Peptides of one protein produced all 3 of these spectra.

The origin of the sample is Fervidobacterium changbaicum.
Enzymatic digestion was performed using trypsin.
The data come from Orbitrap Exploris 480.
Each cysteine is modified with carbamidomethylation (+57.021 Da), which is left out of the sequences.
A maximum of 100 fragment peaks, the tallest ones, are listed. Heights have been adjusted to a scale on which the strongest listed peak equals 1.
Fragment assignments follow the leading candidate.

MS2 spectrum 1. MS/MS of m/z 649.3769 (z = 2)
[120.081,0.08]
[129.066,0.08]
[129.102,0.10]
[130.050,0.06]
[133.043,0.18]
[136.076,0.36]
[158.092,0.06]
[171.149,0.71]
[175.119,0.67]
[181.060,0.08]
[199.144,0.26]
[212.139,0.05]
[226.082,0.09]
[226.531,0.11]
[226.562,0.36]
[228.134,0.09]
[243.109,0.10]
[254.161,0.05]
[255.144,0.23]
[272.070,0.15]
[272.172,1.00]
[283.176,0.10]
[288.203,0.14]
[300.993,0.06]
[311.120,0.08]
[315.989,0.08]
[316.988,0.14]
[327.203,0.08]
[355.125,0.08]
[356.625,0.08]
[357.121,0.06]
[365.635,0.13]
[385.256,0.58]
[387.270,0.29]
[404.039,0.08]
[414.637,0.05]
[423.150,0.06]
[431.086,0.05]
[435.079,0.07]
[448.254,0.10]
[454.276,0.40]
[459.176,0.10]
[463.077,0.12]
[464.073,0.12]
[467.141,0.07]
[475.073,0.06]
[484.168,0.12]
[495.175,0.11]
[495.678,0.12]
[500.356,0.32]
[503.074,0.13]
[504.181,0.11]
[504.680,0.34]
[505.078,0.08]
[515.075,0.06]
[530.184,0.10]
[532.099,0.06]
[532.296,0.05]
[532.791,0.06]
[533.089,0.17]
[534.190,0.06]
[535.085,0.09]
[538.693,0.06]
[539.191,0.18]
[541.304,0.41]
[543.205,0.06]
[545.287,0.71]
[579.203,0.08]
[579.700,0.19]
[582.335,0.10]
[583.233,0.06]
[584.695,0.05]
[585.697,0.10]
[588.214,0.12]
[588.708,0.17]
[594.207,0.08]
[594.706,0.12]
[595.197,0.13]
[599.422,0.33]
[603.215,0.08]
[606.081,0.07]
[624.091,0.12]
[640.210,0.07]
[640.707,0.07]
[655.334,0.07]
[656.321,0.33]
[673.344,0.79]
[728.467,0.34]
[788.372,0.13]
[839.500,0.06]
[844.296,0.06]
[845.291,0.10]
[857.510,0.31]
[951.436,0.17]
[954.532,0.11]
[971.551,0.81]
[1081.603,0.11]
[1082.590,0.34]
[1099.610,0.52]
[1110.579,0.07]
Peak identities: [(971.551, "y8"), (171.149, "a2"), (175.119, "y1"), (1099.610, "y9"), (541.304, "y9-H2O(2+)"), (1082.590, "y9-NH3"), (728.467, "y6"), (599.422, "y5"), (500.356, "y4"), (857.510, "y7"), (387.270, "y3"), (199.144, "b2"), (288.203, "y2"), (1081.603, "y9-H2O"), (954.532, "y8-NH3"), (327.203, "b3"), (839.500, "y7-H2O"), (158.092, "y1-NH3")]
Sequences that fit:
1. VVQNEEVIVIR | 0.99

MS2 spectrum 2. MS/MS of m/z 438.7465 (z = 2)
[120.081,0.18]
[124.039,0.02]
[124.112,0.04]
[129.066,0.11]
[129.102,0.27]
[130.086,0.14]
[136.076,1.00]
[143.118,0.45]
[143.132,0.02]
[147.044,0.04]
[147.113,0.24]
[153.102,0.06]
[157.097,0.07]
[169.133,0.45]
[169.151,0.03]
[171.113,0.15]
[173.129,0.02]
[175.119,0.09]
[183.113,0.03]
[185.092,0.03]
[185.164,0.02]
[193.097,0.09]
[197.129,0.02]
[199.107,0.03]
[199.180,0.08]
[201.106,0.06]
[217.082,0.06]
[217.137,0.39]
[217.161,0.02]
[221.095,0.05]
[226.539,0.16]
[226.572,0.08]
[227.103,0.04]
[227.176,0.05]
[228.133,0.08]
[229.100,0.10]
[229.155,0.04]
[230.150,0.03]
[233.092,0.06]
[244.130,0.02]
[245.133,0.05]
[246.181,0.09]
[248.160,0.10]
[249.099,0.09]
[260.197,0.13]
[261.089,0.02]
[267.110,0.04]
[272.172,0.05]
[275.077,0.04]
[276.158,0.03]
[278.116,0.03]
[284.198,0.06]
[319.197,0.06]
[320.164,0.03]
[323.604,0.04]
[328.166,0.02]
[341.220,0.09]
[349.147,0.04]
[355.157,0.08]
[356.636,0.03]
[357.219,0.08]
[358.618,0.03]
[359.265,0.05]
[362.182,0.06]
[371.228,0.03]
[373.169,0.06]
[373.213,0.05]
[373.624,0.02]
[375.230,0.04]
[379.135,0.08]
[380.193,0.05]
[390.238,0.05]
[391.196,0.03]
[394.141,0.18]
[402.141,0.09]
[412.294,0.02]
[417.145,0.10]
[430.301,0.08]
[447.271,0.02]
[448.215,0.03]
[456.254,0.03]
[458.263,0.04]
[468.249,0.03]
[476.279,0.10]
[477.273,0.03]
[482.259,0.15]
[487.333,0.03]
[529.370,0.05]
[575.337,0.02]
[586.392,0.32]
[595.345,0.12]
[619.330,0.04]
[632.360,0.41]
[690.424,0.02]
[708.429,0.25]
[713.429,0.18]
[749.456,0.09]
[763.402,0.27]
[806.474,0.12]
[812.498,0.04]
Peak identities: [(632.360, "y6"), (217.137, "a2"), (129.102, "y1-H2O"), (763.402, "y7"), (147.113, "y1"), (130.086, "y1-NH3"), (260.197, "y2"), (245.133, "b2"), (458.263, "y4-H2O"), (371.228, "y3-H2O"), (575.337, "y5")]
Sequences that fit:
1. IMGVSEIK | 0.99
Probably co-isolated: AGYGVALVK [z=2] - b2 129.066, y2 246.181, y3 359.265, y4 430.301, y5 529.370, y6 586.392, y7 749.456, y8 806.474

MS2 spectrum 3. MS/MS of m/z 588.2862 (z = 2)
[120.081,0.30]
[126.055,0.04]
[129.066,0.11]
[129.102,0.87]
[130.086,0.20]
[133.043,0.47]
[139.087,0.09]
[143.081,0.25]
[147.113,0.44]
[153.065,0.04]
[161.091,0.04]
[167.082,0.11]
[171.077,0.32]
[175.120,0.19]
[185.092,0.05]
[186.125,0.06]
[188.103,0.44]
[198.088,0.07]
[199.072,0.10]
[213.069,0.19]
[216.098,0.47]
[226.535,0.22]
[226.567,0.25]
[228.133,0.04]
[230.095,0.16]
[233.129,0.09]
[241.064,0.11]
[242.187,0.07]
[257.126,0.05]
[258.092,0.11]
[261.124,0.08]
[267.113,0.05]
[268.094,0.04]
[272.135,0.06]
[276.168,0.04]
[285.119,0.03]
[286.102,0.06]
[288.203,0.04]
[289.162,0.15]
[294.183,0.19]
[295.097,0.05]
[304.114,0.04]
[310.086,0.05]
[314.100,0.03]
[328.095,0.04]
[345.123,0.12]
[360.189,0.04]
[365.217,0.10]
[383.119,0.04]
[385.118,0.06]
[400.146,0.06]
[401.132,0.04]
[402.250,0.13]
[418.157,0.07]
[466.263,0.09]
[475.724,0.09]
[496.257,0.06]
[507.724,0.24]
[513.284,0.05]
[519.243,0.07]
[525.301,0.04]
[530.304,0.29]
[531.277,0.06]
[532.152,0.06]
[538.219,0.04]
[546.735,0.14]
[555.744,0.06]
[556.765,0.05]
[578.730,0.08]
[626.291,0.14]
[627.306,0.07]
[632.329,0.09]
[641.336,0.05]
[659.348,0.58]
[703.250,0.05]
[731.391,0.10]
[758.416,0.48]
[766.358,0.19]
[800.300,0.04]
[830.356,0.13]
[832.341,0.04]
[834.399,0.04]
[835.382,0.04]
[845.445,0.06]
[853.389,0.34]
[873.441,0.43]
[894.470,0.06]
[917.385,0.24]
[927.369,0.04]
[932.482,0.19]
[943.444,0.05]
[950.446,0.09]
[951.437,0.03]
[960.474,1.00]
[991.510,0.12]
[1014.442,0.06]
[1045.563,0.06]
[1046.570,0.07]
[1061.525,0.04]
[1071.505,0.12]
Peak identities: [(960.474, "y8"), (659.348, "y5"), (758.416, "y6"), (216.098, "b2"), (188.103, "a2"), (873.441, "y7"), (530.304, "y4"), (175.120, "y1"), (289.162, "y2"), (402.250, "y3"), (199.072, "b2-NH3"), (198.088, "b2-H2O"), (418.157, "b4"), (400.146, "b4-H2O"), (272.135, "y2-NH3"), (286.102, "b3-NH3"), (641.336, "y5-H2O"), (943.444, "y8-NH3"), (401.132, "b4-NH3"), (1061.525, "y9"), (304.114, "internal TSD"), (285.119, "b3-H2O")]
Sequences that fit:
1. NTSDVEQINR | 0.99
Probably co-isolated: CPSGM[+15.9949]CTAFK [z=2] - y1 147.113, b2 258.092, y2 294.183, b3 345.123, y3 365.217, y4 466.263, y7 830.356, y8 917.385, y9 1014.442

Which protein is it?
Chemotaxis protein CheA (CBS1_00375, A0ABX5QPM3).

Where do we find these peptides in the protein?
NTSDVEQINR (32-41), IMGVSEIK (253-260), VVQNEEVIVIR (582-592).

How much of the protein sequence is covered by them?
29 of 680 residues covered (4%).